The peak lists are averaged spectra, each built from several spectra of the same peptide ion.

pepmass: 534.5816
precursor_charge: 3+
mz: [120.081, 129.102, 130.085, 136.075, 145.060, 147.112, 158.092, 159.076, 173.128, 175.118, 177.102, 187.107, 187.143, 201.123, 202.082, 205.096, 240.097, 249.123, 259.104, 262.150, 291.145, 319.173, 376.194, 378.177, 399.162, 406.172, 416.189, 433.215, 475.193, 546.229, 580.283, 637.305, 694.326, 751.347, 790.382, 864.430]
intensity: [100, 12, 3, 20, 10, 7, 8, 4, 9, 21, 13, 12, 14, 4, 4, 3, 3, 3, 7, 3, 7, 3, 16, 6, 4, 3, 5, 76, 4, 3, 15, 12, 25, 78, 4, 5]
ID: SGGGFSASSLGGGFGGGSR, probability 0.99
PTMs: none | Monoisotopic mass: 1600.7230 Da | Intensity explained: 83% | Bonds covered: 14 of 18 | Taxon: Homo sapiens
Explained peaks:
120.081: imm. F
145.060: b2
158.092: y1-NH3
159.076: internal SA
173.128: internal SL-CO
175.118: y1
177.102: internal GF-CO
201.123: internal SL
202.082: b3
205.096: internal GF
259.104: b4
262.150: y2
319.173: y3
376.194: y4
378.177: a5
406.172: b5
416.189: y5-NH3
433.215: y5
475.193: b6-H2O
546.229: b7-H2O
580.283: y6
637.305: y7
694.326: y8
751.347: y9
864.430: y10

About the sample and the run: The sample derives from Homo sapiens. For these spectra the fragmentation method was HCD.